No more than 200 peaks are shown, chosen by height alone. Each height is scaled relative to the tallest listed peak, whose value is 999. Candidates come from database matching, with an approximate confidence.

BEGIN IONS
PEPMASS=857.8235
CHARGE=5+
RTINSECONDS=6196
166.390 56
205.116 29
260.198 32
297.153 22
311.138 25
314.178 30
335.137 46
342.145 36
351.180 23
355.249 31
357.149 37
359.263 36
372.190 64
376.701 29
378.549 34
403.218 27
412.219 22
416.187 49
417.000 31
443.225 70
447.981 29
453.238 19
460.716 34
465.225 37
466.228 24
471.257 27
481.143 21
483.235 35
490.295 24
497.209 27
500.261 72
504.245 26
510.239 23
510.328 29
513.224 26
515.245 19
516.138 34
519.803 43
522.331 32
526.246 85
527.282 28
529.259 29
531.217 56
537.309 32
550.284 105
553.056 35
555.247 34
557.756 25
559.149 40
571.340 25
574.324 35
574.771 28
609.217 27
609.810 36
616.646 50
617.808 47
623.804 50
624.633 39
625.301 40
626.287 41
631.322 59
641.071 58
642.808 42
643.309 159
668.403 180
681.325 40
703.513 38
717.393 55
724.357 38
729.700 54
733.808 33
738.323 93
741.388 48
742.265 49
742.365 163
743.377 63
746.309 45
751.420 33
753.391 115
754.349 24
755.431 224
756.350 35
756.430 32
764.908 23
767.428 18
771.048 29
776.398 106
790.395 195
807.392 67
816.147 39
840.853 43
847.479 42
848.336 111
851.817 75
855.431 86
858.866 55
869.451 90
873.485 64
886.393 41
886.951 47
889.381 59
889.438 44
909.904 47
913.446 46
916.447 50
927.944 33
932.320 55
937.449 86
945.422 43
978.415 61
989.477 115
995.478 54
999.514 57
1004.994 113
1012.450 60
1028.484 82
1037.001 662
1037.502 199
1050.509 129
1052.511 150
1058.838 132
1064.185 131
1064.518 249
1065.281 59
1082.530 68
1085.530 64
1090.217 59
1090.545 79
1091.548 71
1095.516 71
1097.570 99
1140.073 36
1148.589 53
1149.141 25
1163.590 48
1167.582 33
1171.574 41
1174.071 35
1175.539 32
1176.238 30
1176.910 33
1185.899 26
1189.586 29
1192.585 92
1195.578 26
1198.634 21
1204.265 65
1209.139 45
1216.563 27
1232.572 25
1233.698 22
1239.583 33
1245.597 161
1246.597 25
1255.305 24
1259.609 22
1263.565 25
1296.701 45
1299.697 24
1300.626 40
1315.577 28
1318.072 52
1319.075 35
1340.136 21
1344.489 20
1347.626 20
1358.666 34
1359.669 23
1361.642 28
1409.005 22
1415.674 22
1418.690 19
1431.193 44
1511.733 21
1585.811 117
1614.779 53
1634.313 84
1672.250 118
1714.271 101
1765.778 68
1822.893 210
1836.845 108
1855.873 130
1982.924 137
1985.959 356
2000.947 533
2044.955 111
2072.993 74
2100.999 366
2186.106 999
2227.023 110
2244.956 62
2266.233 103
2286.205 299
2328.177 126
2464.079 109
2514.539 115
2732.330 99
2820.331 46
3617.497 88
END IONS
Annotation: y2 at 260.198 | y3 at 359.263 | y5 at 571.340 | y6 at 668.403 | y7 at 755.431 | y9 at 999.514 | y9++ at 500.261 | y12 at 1296.701 | y16 at 1822.893 | y17 at 1985.959 | y18 at 2072.993 | y18++ at 1037.001 | y19 at 2186.106 | y29++ at 1634.313 | b4 at 443.225 | b6 at 643.309 | b7 at 742.365 | b8 at 889.438 | b11 at 1245.597 | b14 at 1585.811 | b14+++ at 529.259 | b18 at 2000.947 | b19++ at 1050.509 | y14-H2O++ at 764.908 | y18-NH3++ at 1028.484 | y27-H2O++ at 1511.733 | b3-H2O at 297.153 | b5-NH3 at 555.247 | b6-H2O at 625.301 | b6-NH3 at 626.287 | b7-H2O at 724.357 | b10-H2O++ at 557.756 | b17-NH3 at 1855.873 | b17-H2O++ at 927.944 | b18-H2O at 1982.924 | b24-NH3++ at 1361.642 | int(PPM[Oxidation]) at 342.145 | int(KPGE) at 412.219 | int(NLDK) at 471.257 | int(FENL) at 504.245 | y7 13C at 756.430 | y18++ 13C at 1037.502 | b11 13C at 1246.597
Assignment: ADKQEAVFENLDKPGETQVISYEM[Oxidation]LHVTPPM[Oxidation]SPPDVLK
Match probability: 0.90
Mods: oxidation on M24 and oxidation on M31
Calculated monoisotopic mass: 4284.0970 Da
Explained intensity: 38%
Protein: Sulfide:quinone oxidoreductase, mitochondrial (SQOR, Q9Y6N5)
Species: Homo sapiens
Observed mass: 4284.081 Da

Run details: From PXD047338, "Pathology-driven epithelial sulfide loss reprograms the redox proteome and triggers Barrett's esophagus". Taxon: Homo sapiens. Sample conditions: material: esophageal biopsy. Proteolysis was carried out with trypsin. Instrument: timsTOF Pro 2.